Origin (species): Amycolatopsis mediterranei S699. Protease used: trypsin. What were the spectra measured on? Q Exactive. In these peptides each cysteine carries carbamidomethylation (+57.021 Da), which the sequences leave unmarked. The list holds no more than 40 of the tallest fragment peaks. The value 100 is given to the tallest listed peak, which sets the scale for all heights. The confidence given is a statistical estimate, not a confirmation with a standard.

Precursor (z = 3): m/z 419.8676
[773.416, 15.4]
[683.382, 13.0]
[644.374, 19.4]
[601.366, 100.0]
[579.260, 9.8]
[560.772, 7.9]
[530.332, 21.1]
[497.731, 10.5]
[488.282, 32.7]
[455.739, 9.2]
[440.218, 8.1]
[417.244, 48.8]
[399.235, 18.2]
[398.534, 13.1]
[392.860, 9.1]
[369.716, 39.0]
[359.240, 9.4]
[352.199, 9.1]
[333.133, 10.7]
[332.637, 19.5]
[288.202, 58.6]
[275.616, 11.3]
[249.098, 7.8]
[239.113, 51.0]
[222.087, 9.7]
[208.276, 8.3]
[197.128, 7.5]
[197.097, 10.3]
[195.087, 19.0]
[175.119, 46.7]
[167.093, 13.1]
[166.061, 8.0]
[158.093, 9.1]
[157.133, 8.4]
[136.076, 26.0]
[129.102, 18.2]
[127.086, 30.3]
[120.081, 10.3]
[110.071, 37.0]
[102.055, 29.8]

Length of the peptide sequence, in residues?
10 residues long.

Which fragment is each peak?
175.12 = y1 | 288.20 = y2 | 417.24 = y3 | 530.33 = y4 | 644.37 = y5 | 773.42 = y6 | 455.74 = y7++ | 158.09 = y1-NH3 | 399.24 = y3-H2O | 398.53 = parent-CH4SO+++ | 102.06 = immonium E | 110.07 = immonium H

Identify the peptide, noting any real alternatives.
1. M(+15.99)AEHENIEIR, near certain

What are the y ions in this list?
y1, y2, y3, y4, y5, y6 and y7.